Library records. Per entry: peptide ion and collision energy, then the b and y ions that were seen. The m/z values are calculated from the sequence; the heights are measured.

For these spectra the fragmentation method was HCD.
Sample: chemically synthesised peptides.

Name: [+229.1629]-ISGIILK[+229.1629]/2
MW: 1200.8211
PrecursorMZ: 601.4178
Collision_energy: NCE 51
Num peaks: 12
343.254 380 b1
376.276 440 y1
430.286 390 b2
487.308 999 b3
489.360 290 y2
600.392 440 b4
602.444 100 y3
713.476 80 b5
715.528 10 y4
772.549 20 y5
826.560 10 b6
859.581 30 y6

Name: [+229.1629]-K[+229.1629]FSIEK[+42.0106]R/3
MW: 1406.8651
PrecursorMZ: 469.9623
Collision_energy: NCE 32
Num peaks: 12
175.119 270 y1
294.218 190 b1++
345.224 619 y2
367.752 90 b2++
411.268 220 b3++
467.810 290 b4++
474.267 60 y3
532.331 999 b5++
587.351 70 y4
617.384 290 b6++
674.383 100 y5
821.452 120 y6

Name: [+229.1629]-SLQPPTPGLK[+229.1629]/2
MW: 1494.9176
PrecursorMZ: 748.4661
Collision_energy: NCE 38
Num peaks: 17
317.202 330 b1
372.744 10 y5++
376.276 250 y1
421.271 10 y6++
430.286 480 b2
469.797 320 y7++
489.360 50 y2
546.381 40 y3
558.345 999 b3
643.434 719 y4
655.398 40 b4
744.482 120 y5
841.534 200 y6
853.498 70 b6
938.587 649 y7
1066.646 10 y8
1120.656 10 b9

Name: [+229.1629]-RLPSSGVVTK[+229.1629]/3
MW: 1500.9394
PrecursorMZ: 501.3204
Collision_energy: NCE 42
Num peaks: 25
193.639 160 b1++
239.165 20 y2++
250.181 20 b2++
298.708 20 b3++
342.224 40 b4++
376.276 519 y1
385.740 50 b5++
386.271 120 b1
414.250 350 b6++
463.785 240 b7++
477.323 999 y2
502.303 10 y8++
513.319 110 b8++
563.843 40 b9++
576.392 529 y3
675.460 60 y4
732.482 70 y5
770.472 20 b5
819.514 40 y6
827.494 180 b6
906.546 20 y7
926.562 110 b7
1003.599 30 y8
1025.630 30 b8
1126.678 10 b9

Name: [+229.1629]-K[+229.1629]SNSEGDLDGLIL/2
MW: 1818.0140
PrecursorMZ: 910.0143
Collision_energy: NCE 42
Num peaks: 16
132.102 10 y1
245.186 60 y2
531.303 80 b6++
587.428 90 b1
588.817 999 b7++
645.359 70 b8++
674.460 20 b2
702.872 360 b9++
731.383 190 b10++
788.503 30 b3
875.535 10 b4
1004.578 30 b5
1061.599 10 b6
1176.626 70 b7
1404.737 20 b9
1461.759 10 b10